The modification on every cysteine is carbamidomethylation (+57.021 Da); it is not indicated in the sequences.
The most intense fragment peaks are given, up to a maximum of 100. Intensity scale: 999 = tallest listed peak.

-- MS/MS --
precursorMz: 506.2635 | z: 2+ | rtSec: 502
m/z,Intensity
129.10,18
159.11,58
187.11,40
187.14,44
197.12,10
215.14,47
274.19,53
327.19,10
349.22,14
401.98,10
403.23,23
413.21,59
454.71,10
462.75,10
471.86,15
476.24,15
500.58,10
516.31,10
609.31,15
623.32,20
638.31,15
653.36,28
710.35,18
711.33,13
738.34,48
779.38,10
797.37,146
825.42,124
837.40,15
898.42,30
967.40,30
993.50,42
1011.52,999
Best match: SVGDHIEVR - 99%
Calculated mass: 1010.5145 Da; Matched intensity: 74%; Bonds covered: 7 of 8; Stretches of unproven order: G3-D4
Labelled peaks:
mz,ion
159.11,a2
187.11,b2
274.19,y2
327.19,y5++
403.23,y3
413.21,y7++
462.75,y8++
516.31,y4
609.31,b6
653.36,y5
738.34,b7
825.42,y7
837.40,b8
1011.52,p

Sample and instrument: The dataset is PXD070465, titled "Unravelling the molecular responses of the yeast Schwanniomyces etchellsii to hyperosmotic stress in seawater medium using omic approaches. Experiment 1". Recorded for this sample: organism: Schwanniomyces etchellsii; strain: CECT 11406; material: yeast cells. The peptides come from proteins digested with trypsin. The data come from TripleTOF 6600+.